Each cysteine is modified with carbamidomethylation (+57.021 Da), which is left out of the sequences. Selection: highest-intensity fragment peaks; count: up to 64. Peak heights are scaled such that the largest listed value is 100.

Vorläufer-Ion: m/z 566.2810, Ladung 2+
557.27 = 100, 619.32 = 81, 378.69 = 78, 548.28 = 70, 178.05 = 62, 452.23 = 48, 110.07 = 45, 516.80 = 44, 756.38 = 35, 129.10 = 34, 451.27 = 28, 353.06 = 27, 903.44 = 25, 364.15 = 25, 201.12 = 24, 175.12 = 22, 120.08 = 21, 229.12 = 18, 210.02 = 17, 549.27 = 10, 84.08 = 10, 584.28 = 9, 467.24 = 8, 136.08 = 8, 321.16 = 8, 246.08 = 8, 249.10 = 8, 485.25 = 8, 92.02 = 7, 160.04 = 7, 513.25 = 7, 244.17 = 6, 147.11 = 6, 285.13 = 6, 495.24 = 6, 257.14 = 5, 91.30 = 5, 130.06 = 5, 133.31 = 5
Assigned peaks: 175.12 is y1 +R; 548.28 is y5; 619.32 is y6 +A; 756.38 is y7 +H; 378.69 is y7²⁺; 903.44 is y8 +F; 452.23 is y8²⁺; 229.12 is b2 +EV; 513.25 is b4 +FH; 584.28 is b5 +A; 321.16 is b6²⁺ +G; 495.24 is b4-H2O; 201.12 is a2; 485.25 is a4; 557.27 is p-H2O²⁺; 257.14 is int(FH-CO); 285.13 is int(FH); 110.07 is imm(H); 120.08 is imm(F)
Hits:
1. EVFHAGTSQR 0.99
Modifications: none
Chemical formula: C48H74N16O16
Calculated mass: 1130.5469 Da
Bonds covered: 6 of 9
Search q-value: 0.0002
Organism: Homo sapiens
Order not shown by the fragments: E1-V2, T7-Q9

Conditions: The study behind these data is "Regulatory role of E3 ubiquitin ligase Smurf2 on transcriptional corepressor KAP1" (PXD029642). The sample under study is from Homo sapiens. Experimental condition: strain: HEK293T; material: cells; genotype: FLAG-KAP1 overexpression. The proteins underwent trypsin digestion. Instrument used: Q Exactive. Fragmentation used: HCD.